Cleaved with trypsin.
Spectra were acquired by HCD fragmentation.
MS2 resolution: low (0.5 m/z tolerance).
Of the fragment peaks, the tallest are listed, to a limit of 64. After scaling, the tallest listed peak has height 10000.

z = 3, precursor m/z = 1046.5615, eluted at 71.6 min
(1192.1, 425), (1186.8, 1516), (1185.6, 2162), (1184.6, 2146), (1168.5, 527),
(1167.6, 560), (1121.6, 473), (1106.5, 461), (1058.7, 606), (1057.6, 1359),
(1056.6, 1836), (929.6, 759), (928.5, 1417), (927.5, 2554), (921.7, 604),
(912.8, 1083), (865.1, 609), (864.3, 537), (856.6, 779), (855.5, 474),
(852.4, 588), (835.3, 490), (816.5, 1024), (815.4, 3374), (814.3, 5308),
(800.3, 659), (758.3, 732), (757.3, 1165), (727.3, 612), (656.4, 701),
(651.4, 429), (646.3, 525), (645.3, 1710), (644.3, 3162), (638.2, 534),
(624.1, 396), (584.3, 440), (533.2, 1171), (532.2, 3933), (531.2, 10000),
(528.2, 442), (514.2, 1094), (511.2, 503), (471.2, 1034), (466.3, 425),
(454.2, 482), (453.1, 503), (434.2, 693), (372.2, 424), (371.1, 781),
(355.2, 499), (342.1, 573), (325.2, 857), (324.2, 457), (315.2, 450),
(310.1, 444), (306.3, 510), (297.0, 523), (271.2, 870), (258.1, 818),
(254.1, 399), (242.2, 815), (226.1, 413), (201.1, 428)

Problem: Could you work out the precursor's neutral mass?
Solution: In daltons, 3136.663, from (m/z − 1.00728) × 3.

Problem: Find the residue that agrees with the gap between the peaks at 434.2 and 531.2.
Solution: Spacing 97.0 -> proline (P), residue mass 97.1.

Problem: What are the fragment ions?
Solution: 434.2 y4, 531.2 y5 +P, 644.3 y6 +L, 757.3 y7 +L, 814.3 y8 +G, 927.5 y9 +L, 1056.6 y10 +E, 1184.6 y11 +Q, 271.2 b3 +QAA, 342.1 b4 +A, 471.2 b5 +E, 528.2 b6 +G, 656.4 b7 +K, 852.4 b9 +PV, 1121.6 b12 +LGV, 800.3 b16(2+), 864.3 b17(2+) +Q, 514.2 y5-NH3, 1167.6 y11-NH3, 324.2 b4-H2O, 325.2 b4-NH3, 453.1 b5-H2O, 511.2 b6-NH3, 638.2 b7-H2O, 835.3 b9-NH3, 532.2 y5+i, 645.3 y6+i, 758.3 y7+i, 815.4 y8+i, 928.5 y9+i, 1057.6 y10+i

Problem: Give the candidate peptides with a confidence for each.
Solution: QAAAEGKPVLGVC[+57.0215]NGFQILQELGLLPGAMR
Est. probability: 0.99

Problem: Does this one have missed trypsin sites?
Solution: The peptide contains none.

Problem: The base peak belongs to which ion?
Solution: m/z 531.2 represents y5, namely the last 5 residues (PGAMR), charge 1+.